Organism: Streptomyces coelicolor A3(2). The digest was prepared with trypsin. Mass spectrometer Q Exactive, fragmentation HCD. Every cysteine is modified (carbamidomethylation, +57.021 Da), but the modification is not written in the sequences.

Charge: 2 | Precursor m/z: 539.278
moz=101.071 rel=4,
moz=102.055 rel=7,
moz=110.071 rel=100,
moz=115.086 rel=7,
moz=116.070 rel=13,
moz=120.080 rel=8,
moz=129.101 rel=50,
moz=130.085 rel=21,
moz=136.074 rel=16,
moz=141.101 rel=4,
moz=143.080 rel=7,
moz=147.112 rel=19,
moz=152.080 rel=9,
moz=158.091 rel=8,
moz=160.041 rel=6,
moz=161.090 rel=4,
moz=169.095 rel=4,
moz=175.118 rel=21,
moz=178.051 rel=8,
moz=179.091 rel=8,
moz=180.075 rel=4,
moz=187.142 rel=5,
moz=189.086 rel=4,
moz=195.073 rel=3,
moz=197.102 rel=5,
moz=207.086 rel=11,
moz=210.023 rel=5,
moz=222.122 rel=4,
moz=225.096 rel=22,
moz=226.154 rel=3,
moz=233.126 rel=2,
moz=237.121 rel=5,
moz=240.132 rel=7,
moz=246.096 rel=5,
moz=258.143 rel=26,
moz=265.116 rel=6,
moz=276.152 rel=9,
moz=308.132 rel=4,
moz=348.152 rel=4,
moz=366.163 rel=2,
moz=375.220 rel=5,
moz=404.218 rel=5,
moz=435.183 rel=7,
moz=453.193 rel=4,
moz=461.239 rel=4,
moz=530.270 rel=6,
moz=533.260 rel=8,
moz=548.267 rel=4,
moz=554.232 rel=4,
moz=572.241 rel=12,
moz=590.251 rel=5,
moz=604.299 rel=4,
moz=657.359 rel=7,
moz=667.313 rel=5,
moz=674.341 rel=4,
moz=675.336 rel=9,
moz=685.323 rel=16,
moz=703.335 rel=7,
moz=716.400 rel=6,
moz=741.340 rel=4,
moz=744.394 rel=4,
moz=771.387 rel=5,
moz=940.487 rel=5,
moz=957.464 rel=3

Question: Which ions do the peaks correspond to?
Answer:
m/z 102.055: imm E
m/z 110.071: imm H
m/z 129.101: y1-H2O
m/z 130.085: y1-NH3
m/z 136.074: imm Y
m/z 147.112: y1
m/z 161.090: int ST-CO
m/z 189.086: int ST
m/z 197.102: a2
m/z 207.086: b2-H2O
m/z 225.096: b2
m/z 237.121: int TY-CO
m/z 258.143: y2-H2O
m/z 265.116: int TY
m/z 276.152: y2
m/z 308.132: b3-H2O
m/z 348.152: int TYT-H2O
m/z 366.163: int TYT
m/z 375.220: y3
m/z 453.193: int STYT
m/z 530.270: precursor-H2O^2
m/z 572.241: b5-H2O
m/z 590.251: b5
m/z 675.336: a6
m/z 685.323: b6-H2O
m/z 703.335: b6
m/z 940.487: y8

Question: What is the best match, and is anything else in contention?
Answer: HSTYTLVEK
ID confidence: 99%

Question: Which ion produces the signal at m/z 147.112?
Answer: m/z 147.112 is y1: the last residue (K), charge 1+.

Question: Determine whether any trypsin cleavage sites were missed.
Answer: No missed sites.

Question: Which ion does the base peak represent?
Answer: m/z 110.071 corresponds to imm H, i.e. the immonium ion of histidine.

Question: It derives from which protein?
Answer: Probable secreted penicillin-binding protein (SCO2897, Q9KZQ6), residues 487 to 495.